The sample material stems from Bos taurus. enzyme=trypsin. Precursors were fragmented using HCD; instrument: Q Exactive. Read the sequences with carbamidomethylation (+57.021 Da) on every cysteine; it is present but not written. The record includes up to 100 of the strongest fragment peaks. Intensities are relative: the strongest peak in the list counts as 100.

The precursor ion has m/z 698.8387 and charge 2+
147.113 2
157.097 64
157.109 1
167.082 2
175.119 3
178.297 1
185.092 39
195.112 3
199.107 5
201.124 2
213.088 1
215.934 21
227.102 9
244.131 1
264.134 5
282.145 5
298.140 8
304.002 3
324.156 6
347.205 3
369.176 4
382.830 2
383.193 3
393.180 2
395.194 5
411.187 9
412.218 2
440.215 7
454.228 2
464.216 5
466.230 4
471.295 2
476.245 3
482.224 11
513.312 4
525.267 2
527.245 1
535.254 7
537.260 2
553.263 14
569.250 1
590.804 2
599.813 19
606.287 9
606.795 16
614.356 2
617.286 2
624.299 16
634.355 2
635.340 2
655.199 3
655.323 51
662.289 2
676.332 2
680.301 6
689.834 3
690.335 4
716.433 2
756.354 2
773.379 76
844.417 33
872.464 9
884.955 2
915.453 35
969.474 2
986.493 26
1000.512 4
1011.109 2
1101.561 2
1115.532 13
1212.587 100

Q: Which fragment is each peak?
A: y1 (175.119); y3 (347.205); y4 (476.245); y6 (676.332); y7 (773.379); y8 (844.417); y9 (915.453); y10 (986.493); y11 (1115.532); y12 (1212.587); y12(2+) (606.795); y13(2+) (655.323); b2 (185.092); b3 (282.145); b4 (411.187); b5 (482.224); b6 (553.263); b7 (624.299); y1-H2O (157.109); y7-NH3 (756.354); b2-H2O (167.082); b3-H2O (264.134); b4-H2O (393.180); b5-H2O (464.216); b6-H2O (535.254); b7-H2O (606.287); a2 (157.097); a4 (383.193); a5 (454.228); a6 (525.267); prec-H2O(2+) (689.834); int(PP) (195.112); int(PE-CO) (199.107); int(PE) (227.102); int(PEA) (298.140); int(PPE) (324.156); int(PEAA) (369.176); int(PPEA) (395.194); int(PEAAA) (440.215); int(PPEAA) (466.230); prec-H2O(2+)+i (690.335)

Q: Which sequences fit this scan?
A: SPPEAAAPAEETAR
Estimated confidence: 99%